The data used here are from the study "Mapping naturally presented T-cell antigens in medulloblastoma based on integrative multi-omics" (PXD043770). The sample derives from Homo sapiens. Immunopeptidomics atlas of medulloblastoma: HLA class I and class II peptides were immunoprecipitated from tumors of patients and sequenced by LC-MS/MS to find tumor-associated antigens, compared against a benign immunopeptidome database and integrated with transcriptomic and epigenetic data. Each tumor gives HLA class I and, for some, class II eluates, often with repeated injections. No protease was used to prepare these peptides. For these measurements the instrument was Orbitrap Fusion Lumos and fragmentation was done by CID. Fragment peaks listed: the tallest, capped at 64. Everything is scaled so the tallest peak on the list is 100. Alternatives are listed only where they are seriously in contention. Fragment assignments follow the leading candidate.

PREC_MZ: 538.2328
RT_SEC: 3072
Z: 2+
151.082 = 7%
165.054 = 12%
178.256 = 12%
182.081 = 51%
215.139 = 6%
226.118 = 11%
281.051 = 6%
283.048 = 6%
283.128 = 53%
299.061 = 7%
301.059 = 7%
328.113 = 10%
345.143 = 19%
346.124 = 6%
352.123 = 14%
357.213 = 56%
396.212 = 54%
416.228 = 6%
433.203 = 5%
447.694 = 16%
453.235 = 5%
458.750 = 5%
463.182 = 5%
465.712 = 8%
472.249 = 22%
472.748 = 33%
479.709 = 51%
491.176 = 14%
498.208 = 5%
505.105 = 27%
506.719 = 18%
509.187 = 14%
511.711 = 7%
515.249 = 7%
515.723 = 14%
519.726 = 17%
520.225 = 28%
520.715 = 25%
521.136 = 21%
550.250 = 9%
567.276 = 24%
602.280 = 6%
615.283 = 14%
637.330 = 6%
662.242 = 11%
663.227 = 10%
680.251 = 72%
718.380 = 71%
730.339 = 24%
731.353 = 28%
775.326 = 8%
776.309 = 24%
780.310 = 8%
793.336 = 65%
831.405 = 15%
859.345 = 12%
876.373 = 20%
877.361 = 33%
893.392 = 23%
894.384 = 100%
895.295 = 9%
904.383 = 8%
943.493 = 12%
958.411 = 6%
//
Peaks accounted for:
182.08  y1
283.13  y2
396.21  y3
567.28  y5
730.34  y6
346.12  b3
509.19  b4
680.25  b6
793.34  b7
894.38  b8
550.25  y5-NH3
328.11  b3-H2O
491.18  b4-H2O
662.24  b6-H2O
663.23  b6-NH3
775.33  b7-H2O
776.31  b7-NH3
876.37  b8-H2O
877.36  b8-NH3
215.14  IT internal
Top hit: ESEYGNITY
Confidence: high, 99%
Other possibilities: -
Chemical formula: C47H66N10O19
Theoretical neutral mass: 1074.4506 Da
Explained intensity: 46%
Cleavages seen: 5 of 8
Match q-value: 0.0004
Order not shown by the fragments: E1-E3, G5-N6